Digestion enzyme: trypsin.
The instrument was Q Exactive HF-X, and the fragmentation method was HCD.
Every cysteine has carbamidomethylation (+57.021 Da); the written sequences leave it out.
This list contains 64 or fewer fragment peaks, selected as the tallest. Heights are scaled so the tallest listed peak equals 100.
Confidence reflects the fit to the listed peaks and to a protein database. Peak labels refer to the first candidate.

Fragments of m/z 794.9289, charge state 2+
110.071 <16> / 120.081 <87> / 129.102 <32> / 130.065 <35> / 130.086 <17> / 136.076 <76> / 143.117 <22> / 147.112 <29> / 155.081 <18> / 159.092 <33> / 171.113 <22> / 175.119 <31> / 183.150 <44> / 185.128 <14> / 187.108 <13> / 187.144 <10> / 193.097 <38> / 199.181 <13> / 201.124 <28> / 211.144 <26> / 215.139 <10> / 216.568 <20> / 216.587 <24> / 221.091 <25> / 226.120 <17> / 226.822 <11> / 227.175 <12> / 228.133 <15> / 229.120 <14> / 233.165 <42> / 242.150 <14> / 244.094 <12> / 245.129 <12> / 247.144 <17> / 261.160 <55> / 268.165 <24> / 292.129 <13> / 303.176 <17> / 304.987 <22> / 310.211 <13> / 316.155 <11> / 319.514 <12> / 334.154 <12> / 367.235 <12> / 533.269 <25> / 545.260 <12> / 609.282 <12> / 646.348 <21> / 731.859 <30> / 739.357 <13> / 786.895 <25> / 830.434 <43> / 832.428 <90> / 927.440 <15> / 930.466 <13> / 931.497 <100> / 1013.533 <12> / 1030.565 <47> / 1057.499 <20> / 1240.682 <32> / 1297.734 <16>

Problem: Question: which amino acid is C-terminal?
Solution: Arginine, written R.

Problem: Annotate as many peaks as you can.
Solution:
y(1) +R 175.119
y(2) +Q 303.176
y(4) +TE 533.269
y(5) +L 646.348
y(6) +W 832.428
y(7) +V 931.497
y(8) +V 1030.565
y(11) +GPI 1297.734
b(2) +GY 221.091
b(3) +A 292.129
y(8)-17 1013.533
a(2) 193.097
internal-AGP 226.120
internal-GPI 268.165
internal-PIV 310.211
internal-GPIV 367.235
immonium Y 136.076
immonium W 159.092

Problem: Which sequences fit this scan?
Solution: GYAGPIVVWLTEQR
Chance of being right: 0.99

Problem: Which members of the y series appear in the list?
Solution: y1, y2, y4, y5, y6, y7, y8 and y11.

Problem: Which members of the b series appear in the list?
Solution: b2 and b3.